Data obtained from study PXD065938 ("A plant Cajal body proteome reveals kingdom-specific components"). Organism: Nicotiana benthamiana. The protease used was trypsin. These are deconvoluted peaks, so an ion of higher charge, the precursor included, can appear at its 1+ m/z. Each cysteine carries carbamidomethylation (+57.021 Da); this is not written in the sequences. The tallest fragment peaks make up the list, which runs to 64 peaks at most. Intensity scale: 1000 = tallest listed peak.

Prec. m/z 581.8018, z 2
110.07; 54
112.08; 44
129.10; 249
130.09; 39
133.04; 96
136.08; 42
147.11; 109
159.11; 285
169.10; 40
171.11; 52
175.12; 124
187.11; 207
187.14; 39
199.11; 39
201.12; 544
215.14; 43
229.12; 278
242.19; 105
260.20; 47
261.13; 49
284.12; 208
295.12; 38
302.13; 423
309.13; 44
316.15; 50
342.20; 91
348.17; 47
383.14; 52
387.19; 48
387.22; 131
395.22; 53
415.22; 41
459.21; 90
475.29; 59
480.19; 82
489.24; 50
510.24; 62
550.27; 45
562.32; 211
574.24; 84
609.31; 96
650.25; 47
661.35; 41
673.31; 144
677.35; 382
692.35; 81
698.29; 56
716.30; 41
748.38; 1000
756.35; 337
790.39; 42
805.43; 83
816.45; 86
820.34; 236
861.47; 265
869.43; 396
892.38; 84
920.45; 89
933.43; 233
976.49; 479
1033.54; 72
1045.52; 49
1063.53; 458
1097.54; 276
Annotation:
mz,ion
147.11,y1
260.20,y2
475.29,y4
562.32,y5
677.35,y6
748.38,y7
861.47,y8
976.49,y9
1063.53,y10
187.11,b2
302.13,b3
415.22,b4
129.10,y1-H2O
130.09,y1-NH3
242.19,y2-H2O
1045.52,y10-H2O
169.10,b2-H2O
284.12,b3-H2O
159.11,a2
387.22,a4
201.12,internal DI-CO
229.12,internal DI
316.15,internal SDI
387.19,internal SDIA
Best hit: VSDIADSSQLK
Certainty: high
Other candidates: none in contention
Chemical formula: C48H83N13O20
Precursor error: +1.1 ppm
Share of listed intensity explained: 60%
Bonds covered: 9 of 10
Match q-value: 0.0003